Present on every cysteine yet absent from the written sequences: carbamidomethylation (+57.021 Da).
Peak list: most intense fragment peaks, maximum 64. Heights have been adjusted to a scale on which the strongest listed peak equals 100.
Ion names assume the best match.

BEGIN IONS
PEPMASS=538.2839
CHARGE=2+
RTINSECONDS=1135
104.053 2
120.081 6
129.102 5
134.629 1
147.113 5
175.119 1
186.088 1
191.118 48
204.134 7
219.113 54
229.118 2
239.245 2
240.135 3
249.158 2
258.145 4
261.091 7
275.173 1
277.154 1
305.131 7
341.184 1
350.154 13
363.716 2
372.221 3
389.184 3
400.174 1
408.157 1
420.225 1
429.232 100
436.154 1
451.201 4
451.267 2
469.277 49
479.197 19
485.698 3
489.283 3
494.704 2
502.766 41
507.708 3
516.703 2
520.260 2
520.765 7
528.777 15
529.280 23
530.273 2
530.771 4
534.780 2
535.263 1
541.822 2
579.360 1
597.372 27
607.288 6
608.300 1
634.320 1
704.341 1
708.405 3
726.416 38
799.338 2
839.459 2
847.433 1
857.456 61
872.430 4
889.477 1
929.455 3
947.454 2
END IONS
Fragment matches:
  147.113 y1 +K
  204.134 y2 +G
  275.173 y3 +A
  372.221 y4 +P
  469.277 y5 +P
  597.372 y6 +K
  726.416 y7 +E
  857.456 y8 +M
  429.232 y8 2+
  502.766 y9 2+ +F
  219.113 b2 +AF
  350.154 b3 +M
  479.197 b4 +E
  607.288 b5 +K
  704.341 b6 +P
  872.430 b8 +PA
  929.455 b9 +G
  129.102 y1-H2O
  258.145 y3-NH3
  708.405 y7-H2O
  420.225 y8-H2O 2+
  191.118 a2
  451.201 a4
  529.280 parent-H2O 2+
  261.091 internal ME
  389.184 internal MEK
  408.157 internal FME
  104.053 imm. M
  120.081 imm. F
First choice: AFMEKPPAGK (confident)
Modified residues: none
Formula: C49H78N12O13S
Monoisotopic mass: 1074.5532 Da
Matched intensity: 86%
Backbone bonds with an ion: 9 of 9
Order not shown by the fragments: none

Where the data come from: Dissociation method: HCD. Source: synthetic peptides.